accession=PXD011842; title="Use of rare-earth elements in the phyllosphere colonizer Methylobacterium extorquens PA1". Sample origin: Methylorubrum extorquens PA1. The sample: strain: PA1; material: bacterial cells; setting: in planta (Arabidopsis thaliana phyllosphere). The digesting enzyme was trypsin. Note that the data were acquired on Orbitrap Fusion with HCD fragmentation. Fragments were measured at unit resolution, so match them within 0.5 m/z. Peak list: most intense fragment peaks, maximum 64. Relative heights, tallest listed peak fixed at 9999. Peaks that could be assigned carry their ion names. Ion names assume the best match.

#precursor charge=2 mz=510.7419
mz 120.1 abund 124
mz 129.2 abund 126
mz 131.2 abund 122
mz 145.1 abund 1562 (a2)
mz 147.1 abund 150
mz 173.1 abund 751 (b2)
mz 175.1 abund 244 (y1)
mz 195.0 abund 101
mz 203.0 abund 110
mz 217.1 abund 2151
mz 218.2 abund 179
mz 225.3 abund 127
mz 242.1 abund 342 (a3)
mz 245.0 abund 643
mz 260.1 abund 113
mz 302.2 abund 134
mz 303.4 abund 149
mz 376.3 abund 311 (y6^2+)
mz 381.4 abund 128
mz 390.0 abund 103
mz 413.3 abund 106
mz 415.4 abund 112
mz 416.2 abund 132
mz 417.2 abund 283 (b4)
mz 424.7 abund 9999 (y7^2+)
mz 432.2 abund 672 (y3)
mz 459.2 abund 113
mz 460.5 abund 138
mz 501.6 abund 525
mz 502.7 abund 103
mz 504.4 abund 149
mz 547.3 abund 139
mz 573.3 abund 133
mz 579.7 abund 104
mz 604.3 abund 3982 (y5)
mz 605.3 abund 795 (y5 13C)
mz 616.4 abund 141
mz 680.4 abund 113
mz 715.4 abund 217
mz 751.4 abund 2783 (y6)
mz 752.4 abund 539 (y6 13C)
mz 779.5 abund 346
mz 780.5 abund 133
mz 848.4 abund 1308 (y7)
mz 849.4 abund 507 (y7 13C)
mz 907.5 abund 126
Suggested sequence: TAPFGDQER
Reliability: 0.99
Alternatives: none in contention
Mods: none | Elemental formula: C43H65N13O16 | Calculated mass: 1019.4672 Da | Matched intensity: 77% | Measured neutral mass: 1019.469 Da | Order taken from the database: T1-A2, G5-D6, Q7-E8